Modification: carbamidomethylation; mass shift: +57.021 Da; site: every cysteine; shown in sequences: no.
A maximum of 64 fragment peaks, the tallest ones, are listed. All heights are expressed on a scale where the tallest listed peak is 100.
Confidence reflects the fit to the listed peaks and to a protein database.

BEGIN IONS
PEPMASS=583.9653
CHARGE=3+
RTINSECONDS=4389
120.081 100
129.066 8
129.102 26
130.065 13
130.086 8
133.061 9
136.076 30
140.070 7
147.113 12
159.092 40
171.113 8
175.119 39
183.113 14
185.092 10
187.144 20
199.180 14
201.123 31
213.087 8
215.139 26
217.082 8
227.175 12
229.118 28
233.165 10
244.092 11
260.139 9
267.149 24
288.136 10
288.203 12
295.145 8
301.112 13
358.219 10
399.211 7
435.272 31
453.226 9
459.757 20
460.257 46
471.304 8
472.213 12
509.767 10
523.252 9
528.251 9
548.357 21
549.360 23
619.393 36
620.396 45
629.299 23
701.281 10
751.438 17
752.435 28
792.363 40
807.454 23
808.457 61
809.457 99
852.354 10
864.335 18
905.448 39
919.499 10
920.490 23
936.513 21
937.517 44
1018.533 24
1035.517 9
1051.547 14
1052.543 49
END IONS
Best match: ETTWTIILYTEHSR (high)
PTMs: none; Theoretical neutral mass: 1748.8733 Da; Precursor error: +0.4 ppm; Matched intensity: 20%; Protein: Complement component 6, duplicate 2 (LOC127370008, A0A8C4NZE6); Protein's organism: Dicentrarchus labrax; Precursor neutral mass: 1748.874 Da; Stretches of unproven order: E1-I6, H12-S13
Marked peaks: 792.36 (y6); 159.09 (immonium W); 175.12 (y1); 905.45 (y7); 136.08 (immonium Y); 1018.53 (y8); 629.30 (y5); 509.77 (y8++); 528.25 (y4); 453.23 (y7++); 213.09 (b2-H2O); 399.21 (y3)

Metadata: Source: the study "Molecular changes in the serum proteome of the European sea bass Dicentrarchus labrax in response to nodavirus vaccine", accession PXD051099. The sample originates from Dicentrarchus labrax. Experimental condition: material: blood serum. The protease here was trypsin. Mass spectrometer: Orbitrap Exploris 480.